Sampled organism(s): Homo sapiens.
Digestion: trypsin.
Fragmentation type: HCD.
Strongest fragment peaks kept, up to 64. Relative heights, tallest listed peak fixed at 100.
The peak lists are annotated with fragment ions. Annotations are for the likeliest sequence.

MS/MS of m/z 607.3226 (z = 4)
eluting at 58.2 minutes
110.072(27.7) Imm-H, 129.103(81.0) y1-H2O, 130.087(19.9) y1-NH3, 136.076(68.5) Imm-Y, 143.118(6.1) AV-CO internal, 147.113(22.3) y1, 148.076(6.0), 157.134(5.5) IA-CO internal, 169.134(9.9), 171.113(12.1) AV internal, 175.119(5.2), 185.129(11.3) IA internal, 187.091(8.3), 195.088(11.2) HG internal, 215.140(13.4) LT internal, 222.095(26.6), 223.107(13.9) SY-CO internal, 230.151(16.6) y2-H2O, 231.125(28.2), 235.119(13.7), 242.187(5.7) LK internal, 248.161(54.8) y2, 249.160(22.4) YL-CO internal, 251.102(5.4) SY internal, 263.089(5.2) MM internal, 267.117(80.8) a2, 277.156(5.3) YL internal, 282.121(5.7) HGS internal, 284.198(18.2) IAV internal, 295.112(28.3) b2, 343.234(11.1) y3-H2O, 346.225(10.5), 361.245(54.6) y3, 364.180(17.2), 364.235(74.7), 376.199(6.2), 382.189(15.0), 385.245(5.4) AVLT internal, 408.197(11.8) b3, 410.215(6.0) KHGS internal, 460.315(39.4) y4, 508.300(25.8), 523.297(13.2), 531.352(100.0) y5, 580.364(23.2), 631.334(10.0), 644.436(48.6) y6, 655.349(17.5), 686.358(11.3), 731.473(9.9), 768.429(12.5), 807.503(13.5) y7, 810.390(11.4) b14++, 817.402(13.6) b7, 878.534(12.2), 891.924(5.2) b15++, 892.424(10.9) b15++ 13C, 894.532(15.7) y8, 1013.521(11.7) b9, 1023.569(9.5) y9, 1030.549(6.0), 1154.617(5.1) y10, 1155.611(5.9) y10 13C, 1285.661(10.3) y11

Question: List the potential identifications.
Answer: MYLKHGSPVKMMESYIAVLTK
Confidence: 99%
Next best: n/a

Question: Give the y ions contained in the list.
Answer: y1, y2, y3, y4, y5, y6, y7, y8, y9, y10 and y11.

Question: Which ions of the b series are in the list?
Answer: b2, b3, b7, b9, b14 and b15.

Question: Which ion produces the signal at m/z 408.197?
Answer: The peak at m/z 408.197 is b3: the first 3 residues (MYL), charge 1+.